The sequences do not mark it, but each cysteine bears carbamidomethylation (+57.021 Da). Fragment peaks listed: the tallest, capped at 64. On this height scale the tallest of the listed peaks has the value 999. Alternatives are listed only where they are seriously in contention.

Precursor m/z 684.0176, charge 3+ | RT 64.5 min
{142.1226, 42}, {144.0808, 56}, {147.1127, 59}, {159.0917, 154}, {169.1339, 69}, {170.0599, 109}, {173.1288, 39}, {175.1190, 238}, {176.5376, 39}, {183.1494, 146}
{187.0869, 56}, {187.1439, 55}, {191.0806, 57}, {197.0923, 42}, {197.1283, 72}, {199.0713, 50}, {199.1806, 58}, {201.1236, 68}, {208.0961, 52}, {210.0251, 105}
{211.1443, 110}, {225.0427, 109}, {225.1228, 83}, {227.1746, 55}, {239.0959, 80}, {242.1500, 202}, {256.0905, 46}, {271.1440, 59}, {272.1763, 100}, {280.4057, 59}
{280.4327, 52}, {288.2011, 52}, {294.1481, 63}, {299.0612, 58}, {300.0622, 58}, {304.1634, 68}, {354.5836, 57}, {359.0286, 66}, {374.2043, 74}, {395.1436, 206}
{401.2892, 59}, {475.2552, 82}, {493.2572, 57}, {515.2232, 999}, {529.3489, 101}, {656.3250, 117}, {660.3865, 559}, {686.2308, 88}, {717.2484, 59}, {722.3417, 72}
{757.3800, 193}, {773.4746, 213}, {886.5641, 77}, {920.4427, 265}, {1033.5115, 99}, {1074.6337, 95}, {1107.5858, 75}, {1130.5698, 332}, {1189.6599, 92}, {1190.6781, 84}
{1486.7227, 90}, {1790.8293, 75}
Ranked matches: {"LQESDCKDSTLIMQLLR": "firm"}
PTMs: only the fixed ones | Formula: C85H148N24O30S2 | Calculated monoisotopic mass: 2049.0235 Da | Error: +3.7 ppm | Matched intensity: 25% | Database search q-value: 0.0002 | Residues whose order the peaks leave open: L1-Q2, E3-K7, S9-T10
Fragment assignments:
{142.1226, 42} ?, {144.0808, 56} ?, {147.1127, 59} ?, {159.0917, 154} ?, {169.1339, 69} ?, {170.0599, 109} ?, {173.1288, 39} ?, {175.1190, 238} y1, {176.5376, 39} ?, {183.1494, 146} ?
{187.0869, 56} ?, {187.1439, 55} ?, {191.0806, 57} ?, {197.0923, 42} ?, {197.1283, 72} ?, {199.0713, 50} ?, {199.1806, 58} ?, {201.1236, 68} ?, {208.0961, 52} ?, {210.0251, 105} ?
{211.1443, 110} ?, {225.0427, 109} ?, {225.1228, 83} b2-NH3, {227.1746, 55} ?, {239.0959, 80} ?, {242.1500, 202} b2, {256.0905, 46} ?, {271.1440, 59} ?, {272.1763, 100} ?, {280.4057, 59} ?
{280.4327, 52} ?, {288.2011, 52} y2, {294.1481, 63} ?, {299.0612, 58} ?, {300.0622, 58} ?, {304.1634, 68} ?, {354.5836, 57} ?, {359.0286, 66} ?, {374.2043, 74} ?, {395.1436, 206} ?
{401.2892, 59} y3, {475.2552, 82} ?, {493.2572, 57} ?, {515.2232, 999} ?, {529.3489, 101} y4, {656.3250, 117} ?, {660.3865, 559} y5, {686.2308, 88} ?, {717.2484, 59} ?, {722.3417, 72} ?
{757.3800, 193} ?, {773.4746, 213} y6, {886.5641, 77} y7, {920.4427, 265} ?, {1033.5115, 99} ?, {1074.6337, 95} y9, {1107.5858, 75} ?, {1130.5698, 332} ?, {1189.6599, 92} y10, {1190.6781, 84} ?
{1486.7227, 90} ?, {1790.8293, 75} ?

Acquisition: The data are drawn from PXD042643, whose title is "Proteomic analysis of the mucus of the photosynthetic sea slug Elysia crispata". Taxon: Elysia crispata. The study characterises the protein composition of mucus secreted by the photosynthetic sea slug Elysia crispata. Mucus was collected from laboratory-reared adults as three pooled samples (seven animals each) to assess sampling reproducibility and annotate mucus protein functions. Mucus extracted in Tris/urea/SDS buffer, reduced, alkylated, acetone-precipitated; SDS-PAGE, in-gel trypsin digestion; nanoLC (EASY-Spray C18, 120 min gradient) on Q Exactive Orbitrap MS/MS. Sample details: material: mucus; time: adult. Proteolytic enzyme: trypsin. Which instrument and fragmentation? Q Exactive and HCD.